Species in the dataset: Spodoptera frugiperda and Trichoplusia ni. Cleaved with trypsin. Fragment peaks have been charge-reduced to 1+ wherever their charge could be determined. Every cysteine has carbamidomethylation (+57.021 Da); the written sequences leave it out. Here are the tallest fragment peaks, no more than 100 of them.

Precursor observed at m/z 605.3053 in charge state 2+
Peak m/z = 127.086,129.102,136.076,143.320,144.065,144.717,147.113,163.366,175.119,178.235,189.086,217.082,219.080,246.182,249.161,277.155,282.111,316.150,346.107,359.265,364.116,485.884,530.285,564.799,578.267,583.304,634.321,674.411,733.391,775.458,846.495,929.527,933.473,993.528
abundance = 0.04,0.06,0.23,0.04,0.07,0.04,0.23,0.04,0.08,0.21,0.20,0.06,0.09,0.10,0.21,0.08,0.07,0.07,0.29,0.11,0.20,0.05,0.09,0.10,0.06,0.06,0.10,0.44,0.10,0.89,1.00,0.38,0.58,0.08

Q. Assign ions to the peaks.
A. {"y1-18": 129.10, "y1": 147.11, "a2": 189.09, "b2": 217.08, "M(ox)A internal": 219.08, "y2": 246.18, "SVE internal": 316.15, "b3-18": 346.11, "y3": 359.27, "b3": 364.12, "y6": 674.41, "y7": 775.46, "y8": 846.50, "y9-64": 929.53, "y9": 993.53}

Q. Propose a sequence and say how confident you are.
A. DTM(ox)ATSVELVK (99%)

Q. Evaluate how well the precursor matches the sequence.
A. m/z (calc) = 605.3052; error = +0.2 ppm.